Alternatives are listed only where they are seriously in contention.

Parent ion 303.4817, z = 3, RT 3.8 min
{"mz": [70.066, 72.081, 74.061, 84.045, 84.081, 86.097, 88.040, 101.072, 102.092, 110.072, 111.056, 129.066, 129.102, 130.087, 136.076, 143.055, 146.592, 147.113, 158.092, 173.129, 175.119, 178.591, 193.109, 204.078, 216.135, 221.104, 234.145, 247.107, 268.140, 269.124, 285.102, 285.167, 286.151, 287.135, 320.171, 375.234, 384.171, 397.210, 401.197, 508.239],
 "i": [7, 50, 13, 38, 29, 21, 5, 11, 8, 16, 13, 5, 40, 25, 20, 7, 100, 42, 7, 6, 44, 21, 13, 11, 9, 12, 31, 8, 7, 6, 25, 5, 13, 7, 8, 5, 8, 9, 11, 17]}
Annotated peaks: y1+ = 147.113; y1++ = 74.061; y2+ = 234.145; y3+ = 397.210; b2+ = 285.102; b2++ = 143.055; b3+ = 384.171; y1-H2O+ = 129.102; y1-NH3+ = 130.087; y2-H2O+ = 216.135; y4-NH3+ = 508.239; b2-CH4SO+ = 221.104; b3-CH4SO+ = 320.171; imm(V) = 72.081; imm(Q-NH3) = 84.045; imm(K-NH3) = 84.081; imm(Q) = 101.072; imm(H) = 110.072; imm(Y) = 136.076
Proposed peptide: HM(ox)VQYSK
Confidence: 99%
PTMs: oxidation on M2; Calculated mass: 907.4222 Da; Error: +1.2 ppm; Backbone bonds with an ion: 5 of 6; Species: Caenorhabditis elegans; Order not shown by the fragments: H1-M2

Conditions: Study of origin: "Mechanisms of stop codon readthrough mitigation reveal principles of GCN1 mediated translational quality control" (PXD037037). The study's record names Caenorhabditis elegans and Homo sapiens. Peptides were produced with trypsin as the protease. Setup: Q Exactive HF, HCD.